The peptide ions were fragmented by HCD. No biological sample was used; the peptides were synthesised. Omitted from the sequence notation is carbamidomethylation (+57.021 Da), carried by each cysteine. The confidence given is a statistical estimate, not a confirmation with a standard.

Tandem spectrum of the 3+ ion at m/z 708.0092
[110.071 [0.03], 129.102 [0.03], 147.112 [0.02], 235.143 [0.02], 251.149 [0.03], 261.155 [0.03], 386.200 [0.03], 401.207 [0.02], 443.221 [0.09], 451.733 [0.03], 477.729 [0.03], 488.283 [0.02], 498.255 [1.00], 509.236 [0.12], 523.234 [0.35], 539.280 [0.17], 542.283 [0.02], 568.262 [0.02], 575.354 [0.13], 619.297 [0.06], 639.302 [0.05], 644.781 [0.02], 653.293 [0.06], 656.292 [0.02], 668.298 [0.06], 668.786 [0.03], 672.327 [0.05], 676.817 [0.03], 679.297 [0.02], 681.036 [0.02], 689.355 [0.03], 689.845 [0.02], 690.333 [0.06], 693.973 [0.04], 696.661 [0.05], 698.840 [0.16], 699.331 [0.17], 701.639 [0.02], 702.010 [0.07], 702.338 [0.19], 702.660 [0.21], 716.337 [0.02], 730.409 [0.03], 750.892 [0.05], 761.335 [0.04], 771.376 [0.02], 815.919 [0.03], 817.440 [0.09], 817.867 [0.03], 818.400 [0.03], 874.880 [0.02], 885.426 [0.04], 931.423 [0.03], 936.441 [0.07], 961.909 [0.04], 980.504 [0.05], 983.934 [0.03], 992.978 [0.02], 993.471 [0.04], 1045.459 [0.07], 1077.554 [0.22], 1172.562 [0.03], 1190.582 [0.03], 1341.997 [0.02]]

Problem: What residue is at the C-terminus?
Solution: Lysine, K.

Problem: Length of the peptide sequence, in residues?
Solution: 19 residues long.

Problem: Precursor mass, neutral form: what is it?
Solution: A neutral mass of 2121.006 Da follows from (m/z − 1.00728) × 3.

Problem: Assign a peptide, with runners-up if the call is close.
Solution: HLGPHSAANCPYSEINLNK
Assignment confidence: almost certain, 99%

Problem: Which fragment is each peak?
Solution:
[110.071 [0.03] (immonium H), 129.102 [0.03] (y1-H2O), 147.112 [0.02] (y1), 235.143 [0.02] (?), 251.149 [0.03] (b2), 261.155 [0.03] (y2), 386.200 [0.03] (b8++), 401.207 [0.02] (?), 443.221 [0.09] (b9++), 451.733 [0.03] (?), 477.729 [0.03] (?), 488.283 [0.02] (y4), 498.255 [1.00] (?), 509.236 [0.12] (?), 523.234 [0.35] (b10++), 539.280 [0.17] (y9++), 542.283 [0.02] (b5), 568.262 [0.02] (?), 575.354 [0.13] (?), 619.297 [0.06] (y10++), 639.302 [0.05] (?), 644.781 [0.02] (b12-NH3++), 653.293 [0.06] (b12++), 656.292 [0.02] (?), 668.298 [0.06] (?), 668.786 [0.03] (?), 672.327 [0.05] (?), 676.817 [0.03] (?), 679.297 [0.02] (?), 681.036 [0.02] (?), 689.355 [0.03] (?), 689.845 [0.02] (?), 690.333 [0.06] (?), 693.973 [0.04] (?), 696.661 [0.05] (?), 698.840 [0.16] (?), 699.331 [0.17] (?), 701.639 [0.02] (?), 702.010 [0.07] (precursor-H2O+++), 702.338 [0.19] (precursor-NH3+++), 702.660 [0.21] (?), 716.337 [0.02] (?), 730.409 [0.03] (y6), 750.892 [0.05] (?), 761.335 [0.04] (b14++), 771.376 [0.02] (?), 815.919 [0.03] (?), 817.440 [0.09] (y7), 817.867 [0.03] (b15++), 818.400 [0.03] (?), 874.880 [0.02] (b16++), 885.426 [0.04] (b9), 931.423 [0.03] (b17++), 936.441 [0.07] (y17++), 961.909 [0.04] (?), 980.504 [0.05] (y8), 983.934 [0.03] (?), 992.978 [0.02] (y18++), 993.471 [0.04] (y18++ isotope), 1045.459 [0.07] (b10), 1077.554 [0.22] (y9), 1172.562 [0.03] (?), 1190.582 [0.03] (?), 1341.997 [0.02] (?)]

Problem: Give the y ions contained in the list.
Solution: y1, y2, y4, y6, y7, y8, y9, y10, y17 and y18.

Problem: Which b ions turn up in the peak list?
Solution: b2, b5, b8, b9, b10, b12, b14, b15, b16 and b17.